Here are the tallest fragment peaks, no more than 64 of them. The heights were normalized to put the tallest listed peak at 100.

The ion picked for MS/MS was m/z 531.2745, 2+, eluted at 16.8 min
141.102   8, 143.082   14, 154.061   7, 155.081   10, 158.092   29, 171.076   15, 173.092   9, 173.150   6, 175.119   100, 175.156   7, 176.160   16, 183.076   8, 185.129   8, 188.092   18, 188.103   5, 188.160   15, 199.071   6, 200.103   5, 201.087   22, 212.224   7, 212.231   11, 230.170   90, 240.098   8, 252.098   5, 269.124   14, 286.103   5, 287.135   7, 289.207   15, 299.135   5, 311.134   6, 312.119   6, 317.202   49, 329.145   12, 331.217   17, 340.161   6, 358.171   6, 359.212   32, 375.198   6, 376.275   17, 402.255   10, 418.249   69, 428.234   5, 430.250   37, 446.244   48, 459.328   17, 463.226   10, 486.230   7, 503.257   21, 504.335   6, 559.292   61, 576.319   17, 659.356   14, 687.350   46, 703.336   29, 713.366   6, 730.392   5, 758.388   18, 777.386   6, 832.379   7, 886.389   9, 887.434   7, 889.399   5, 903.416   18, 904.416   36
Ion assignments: 175.12 (y1), 375.20 (y3), 503.26 (y4), 703.34 (y6), 359.21 (b1), 430.25 (b2), 559.29 (b3), 687.35 (b4), 758.39 (b5), 887.43 (b6), 158.09 (y1-NH3), 287.14 (y2-NH3), 358.17 (y3-NH3), 486.23 (y4-NH3), 331.22 (a1), 402.26 (a2), 659.36 (a4), 730.39 (a5), 311.13 (internal AEQ-H2O), 329.15 (internal AEQ), 230.17 (whole tag)
Candidates:
- [+229.1629]-EAEQAER 0.99
Chemical formula: C40[13C]4H73N12[15N]O17 | Theoretical neutral mass: 1060.5352 Da | Share of listed intensity explained: 49% | Protein: Apoptotic chromatin condensation inducer in the nucleus (Acin1, Q9JIX8) | Residues: 1237-1243 | Measured neutral mass: 1060.534 Da | Residues whose order the peaks leave open: none

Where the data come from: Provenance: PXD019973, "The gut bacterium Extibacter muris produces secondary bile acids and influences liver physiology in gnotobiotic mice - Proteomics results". Sample species: Mus musculus. Protein digestion was performed with trypsin. Spectrometer: Q Exactive HF.